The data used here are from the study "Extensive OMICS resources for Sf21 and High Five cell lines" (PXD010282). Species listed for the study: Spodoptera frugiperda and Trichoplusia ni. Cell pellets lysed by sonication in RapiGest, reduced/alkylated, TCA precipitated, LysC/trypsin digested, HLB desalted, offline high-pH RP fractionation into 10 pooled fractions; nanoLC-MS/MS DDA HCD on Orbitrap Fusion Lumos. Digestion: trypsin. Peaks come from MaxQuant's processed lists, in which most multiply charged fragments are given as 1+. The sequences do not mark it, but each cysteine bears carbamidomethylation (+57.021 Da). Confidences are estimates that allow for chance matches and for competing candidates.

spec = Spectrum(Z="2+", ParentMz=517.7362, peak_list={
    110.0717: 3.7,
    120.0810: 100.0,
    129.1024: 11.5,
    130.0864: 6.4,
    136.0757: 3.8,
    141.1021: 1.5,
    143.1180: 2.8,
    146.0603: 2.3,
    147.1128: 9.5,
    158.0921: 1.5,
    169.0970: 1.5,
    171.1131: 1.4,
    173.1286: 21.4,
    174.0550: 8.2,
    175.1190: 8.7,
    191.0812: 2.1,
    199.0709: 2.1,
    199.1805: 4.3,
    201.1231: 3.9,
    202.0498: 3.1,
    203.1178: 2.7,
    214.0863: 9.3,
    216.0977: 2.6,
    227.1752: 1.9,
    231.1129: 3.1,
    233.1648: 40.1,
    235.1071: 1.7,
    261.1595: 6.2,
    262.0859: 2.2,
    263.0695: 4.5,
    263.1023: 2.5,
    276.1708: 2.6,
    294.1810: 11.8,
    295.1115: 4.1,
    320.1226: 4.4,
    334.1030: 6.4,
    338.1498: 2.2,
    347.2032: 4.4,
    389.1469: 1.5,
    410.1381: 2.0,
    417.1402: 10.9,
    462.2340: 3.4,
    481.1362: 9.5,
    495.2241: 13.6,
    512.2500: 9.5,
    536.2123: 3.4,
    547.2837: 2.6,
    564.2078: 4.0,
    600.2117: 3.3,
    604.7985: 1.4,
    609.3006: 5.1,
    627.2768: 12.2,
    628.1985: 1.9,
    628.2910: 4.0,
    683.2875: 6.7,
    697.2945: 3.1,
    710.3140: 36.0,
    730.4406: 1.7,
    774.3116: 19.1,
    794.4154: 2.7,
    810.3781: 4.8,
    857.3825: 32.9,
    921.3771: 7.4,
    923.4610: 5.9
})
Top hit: LFM(ox)DW(diox)FK (highly likely)
PTMs: oxidation on M3 and dioxidation on W5; Calculated mass: 1033.4579 Da; Mass error: -0.1 ppm; Cleavages seen: 6 of 6; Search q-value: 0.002; Order not shown by the fragments: none
Fragment ions: 120.0810: F immonium, 233.1648: a2, 710.3140: y5-CH4SO, 857.3825: y6-CH4SO, 774.3116: y5, 495.2241: y3-NH3, 627.2768: y4, 294.1810: y2, 129.1024: y1-H2O, 147.1128: y1, 512.2500: y3, 481.1362: int. M(ox)DW(diox), 921.3771: y6, 130.0864: y1-NH3, 334.1030: int. DW(diox), 261.1595: b2, 263.0695: int. M(ox)D, 295.1115: int. FM(ox), 276.1708: y2-H2O, 410.1381: int. FM(ox)D